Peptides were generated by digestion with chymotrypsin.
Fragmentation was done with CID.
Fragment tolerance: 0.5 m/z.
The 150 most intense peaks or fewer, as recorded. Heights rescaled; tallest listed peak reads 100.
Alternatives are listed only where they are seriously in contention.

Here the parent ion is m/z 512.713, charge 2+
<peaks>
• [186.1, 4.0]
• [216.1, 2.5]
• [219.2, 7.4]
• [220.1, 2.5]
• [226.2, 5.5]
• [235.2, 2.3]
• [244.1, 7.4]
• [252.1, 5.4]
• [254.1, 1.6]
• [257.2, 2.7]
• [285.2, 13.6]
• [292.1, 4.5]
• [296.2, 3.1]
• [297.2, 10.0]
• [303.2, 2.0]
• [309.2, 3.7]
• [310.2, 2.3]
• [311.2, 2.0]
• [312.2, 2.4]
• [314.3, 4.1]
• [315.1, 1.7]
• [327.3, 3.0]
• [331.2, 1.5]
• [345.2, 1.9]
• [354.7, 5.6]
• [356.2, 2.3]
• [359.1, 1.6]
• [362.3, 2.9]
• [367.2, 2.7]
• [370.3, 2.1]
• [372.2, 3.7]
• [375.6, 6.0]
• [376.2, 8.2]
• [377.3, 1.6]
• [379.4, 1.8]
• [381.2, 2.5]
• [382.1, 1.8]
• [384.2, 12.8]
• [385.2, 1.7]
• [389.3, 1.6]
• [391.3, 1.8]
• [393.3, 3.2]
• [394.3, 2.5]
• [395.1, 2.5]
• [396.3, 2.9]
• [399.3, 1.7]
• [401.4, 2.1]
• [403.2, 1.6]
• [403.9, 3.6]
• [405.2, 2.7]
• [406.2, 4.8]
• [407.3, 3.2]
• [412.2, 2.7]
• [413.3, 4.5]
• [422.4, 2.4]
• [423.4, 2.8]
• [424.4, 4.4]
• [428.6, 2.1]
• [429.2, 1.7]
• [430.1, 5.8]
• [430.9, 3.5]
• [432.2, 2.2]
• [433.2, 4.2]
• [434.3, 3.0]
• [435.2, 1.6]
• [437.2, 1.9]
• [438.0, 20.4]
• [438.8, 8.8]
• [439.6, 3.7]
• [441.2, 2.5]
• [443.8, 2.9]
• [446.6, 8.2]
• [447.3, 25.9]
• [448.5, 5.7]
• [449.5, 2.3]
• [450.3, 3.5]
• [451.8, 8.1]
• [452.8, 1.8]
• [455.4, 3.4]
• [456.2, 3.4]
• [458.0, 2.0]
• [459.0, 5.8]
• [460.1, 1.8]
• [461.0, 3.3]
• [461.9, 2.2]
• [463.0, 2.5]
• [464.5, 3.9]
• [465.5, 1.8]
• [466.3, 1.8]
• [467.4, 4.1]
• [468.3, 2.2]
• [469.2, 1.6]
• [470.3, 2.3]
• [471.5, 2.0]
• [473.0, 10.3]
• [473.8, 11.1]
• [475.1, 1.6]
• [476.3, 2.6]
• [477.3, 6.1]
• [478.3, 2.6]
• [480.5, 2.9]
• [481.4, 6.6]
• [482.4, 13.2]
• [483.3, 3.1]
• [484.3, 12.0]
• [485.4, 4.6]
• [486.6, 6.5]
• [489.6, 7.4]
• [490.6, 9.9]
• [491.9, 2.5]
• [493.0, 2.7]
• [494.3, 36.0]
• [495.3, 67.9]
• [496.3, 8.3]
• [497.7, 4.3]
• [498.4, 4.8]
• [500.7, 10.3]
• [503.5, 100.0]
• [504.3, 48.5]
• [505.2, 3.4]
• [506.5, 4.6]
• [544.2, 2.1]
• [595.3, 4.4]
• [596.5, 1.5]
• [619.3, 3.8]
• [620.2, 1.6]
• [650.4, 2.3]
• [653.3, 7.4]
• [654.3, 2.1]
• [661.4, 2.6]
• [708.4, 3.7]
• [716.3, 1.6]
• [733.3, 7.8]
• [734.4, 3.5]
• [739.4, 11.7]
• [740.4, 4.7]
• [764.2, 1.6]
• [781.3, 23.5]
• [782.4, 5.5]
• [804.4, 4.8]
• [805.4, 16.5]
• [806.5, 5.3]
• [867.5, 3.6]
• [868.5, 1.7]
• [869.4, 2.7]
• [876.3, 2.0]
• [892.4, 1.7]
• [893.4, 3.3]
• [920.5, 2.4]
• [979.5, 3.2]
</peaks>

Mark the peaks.
292.1 y2 +C[+57.0215]L
406.2 y3 +N
653.3 y5 +SC[+57.0215]
781.3 y6 +K
244.1 b2 +NE
372.2 b3 +K
619.3 b5 +SC[+57.0215]
733.3 b6 +N
226.2 b2-H2O
441.2 b4-H2O
216.1 a2
503.5 precursor-H2O^2
620.2 b5 13C
654.3 y5 13C
734.4 b6 13C
782.4 y6 13C

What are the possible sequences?
NEKSC[+57.0215]NC[+57.0215]L, 99%

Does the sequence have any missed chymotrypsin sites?
Count: 0.

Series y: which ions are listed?
y2, y3, y5 and y6.

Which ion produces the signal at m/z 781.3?
Identity of m/z 781.3: y6 - the last 6 residues (KSCNCL), charge 1+.

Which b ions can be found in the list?
b2, b3, b5 and b6.